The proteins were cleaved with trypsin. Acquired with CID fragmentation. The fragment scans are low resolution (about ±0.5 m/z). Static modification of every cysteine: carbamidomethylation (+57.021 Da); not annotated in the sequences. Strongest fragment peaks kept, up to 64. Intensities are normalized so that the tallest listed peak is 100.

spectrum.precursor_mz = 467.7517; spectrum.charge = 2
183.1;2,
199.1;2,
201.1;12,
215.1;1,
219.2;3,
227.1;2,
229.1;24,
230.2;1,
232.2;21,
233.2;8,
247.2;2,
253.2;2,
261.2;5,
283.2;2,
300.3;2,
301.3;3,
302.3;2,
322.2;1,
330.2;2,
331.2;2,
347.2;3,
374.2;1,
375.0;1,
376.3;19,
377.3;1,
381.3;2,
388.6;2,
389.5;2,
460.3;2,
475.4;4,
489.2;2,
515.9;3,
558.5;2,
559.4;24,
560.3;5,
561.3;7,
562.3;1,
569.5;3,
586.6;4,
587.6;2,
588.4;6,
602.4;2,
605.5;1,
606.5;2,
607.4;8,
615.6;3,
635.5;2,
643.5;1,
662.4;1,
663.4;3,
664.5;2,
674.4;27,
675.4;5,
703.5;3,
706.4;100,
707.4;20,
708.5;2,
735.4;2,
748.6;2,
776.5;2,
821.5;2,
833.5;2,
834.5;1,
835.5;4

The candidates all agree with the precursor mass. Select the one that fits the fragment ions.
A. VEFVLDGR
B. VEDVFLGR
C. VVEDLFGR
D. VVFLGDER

Answer: A

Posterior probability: 99%
Peak labels:
201.1: a2
229.1: b2
232.2: y2
347.2: y3
376.3: b3
377.3: b3 isotope
460.3: y4
475.4: b4
559.4: y5
560.3: y5 isotope
588.4: b5
703.5: b6
706.4: y6
707.4: y6 isotope
835.5: y7